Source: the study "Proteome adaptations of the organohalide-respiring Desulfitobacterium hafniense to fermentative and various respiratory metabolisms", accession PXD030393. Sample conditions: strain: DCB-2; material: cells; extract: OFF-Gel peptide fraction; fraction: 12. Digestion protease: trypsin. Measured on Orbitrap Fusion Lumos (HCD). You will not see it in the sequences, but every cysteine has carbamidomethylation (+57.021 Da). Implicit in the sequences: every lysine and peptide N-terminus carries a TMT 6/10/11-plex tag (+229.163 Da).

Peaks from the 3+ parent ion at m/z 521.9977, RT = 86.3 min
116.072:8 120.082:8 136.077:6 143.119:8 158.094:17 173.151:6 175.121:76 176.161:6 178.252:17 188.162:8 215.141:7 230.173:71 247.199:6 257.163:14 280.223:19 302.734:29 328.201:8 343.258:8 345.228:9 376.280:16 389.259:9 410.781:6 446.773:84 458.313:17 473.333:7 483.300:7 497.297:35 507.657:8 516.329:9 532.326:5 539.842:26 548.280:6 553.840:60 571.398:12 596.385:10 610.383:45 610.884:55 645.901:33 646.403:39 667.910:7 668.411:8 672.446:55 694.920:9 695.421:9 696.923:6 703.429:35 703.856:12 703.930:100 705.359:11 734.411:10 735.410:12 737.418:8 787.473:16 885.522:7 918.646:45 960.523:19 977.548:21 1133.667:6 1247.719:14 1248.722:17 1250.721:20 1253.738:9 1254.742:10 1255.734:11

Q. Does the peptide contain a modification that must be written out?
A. Yes: oxidation to kynurenine on W2.

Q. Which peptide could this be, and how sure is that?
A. KW[Trp->Kynurenin]DTLLAVR (confidence 0.90)

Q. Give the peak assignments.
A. 158.09 is y_1-NH3+, 175.12 is y_1+, 215.14 is internal TL, 230.17 is cleaved tag, 257.16 is y_2-NH3+, 328.20 is y_3-NH3+, 345.23 is y_3+, 389.26 is b_2++, 446.77 is b_3++, 458.31 is y_4+, 497.30 is b_4++, 553.84 is b_5++, 571.40 is y_5+, 610.38 is b_6++, 610.88 is b_6++ 13C, 645.90 is b_7++, 646.40 is b_7++ 13C, 672.45 is y_6+, 787.47 is y_7+, 960.52 is y_8-NH3+, 977.55 is y_8+